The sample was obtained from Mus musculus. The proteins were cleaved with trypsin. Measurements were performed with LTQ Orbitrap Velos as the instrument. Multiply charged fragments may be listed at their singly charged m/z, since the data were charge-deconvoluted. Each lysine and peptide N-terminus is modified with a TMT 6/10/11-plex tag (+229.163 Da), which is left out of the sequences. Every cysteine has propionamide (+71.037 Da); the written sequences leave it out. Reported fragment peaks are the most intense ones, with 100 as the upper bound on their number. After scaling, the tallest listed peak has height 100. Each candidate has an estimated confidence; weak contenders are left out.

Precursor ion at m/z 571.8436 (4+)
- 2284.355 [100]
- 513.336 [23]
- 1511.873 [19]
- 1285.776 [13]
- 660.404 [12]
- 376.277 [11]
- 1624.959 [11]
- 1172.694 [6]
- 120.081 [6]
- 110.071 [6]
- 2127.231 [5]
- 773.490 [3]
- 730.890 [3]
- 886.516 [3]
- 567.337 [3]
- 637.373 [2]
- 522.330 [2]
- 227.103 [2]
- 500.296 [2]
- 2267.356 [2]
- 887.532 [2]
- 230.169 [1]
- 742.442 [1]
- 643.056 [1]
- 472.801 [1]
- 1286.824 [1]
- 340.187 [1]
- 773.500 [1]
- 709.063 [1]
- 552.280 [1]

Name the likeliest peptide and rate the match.
1. EKVEVQ[Deamidated]LPELFHK (prob. 0.99)

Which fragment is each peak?
376.277 -> y1 | 513.336 -> y2 | 660.404 -> y3 | 773.490 -> y4 | 500.296 -> y6++ | 522.330 -> b5++ | 1172.694 -> b6 | 1285.776 -> b7 | 1511.873 -> b9 | 1624.959 -> b10 | 886.516 -> b11++ | 567.337 -> prec-H2O++++ | 2284.355 -> prec | 227.103 -> int(PE) | 340.187 -> int(Q[Deamidated]LP) | 110.071 -> immonium H | 120.081 -> immonium F | 230.169 -> cleaved tag

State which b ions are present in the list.
b5, b6, b7, b9, b10 and b11.

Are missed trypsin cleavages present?
1; cleavage was missed after K2.

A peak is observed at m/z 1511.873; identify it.
The ion b9 gives the peak at m/z 1511.873; it corresponds to the first 9 residues (EKVEVQLPE), charge 1+.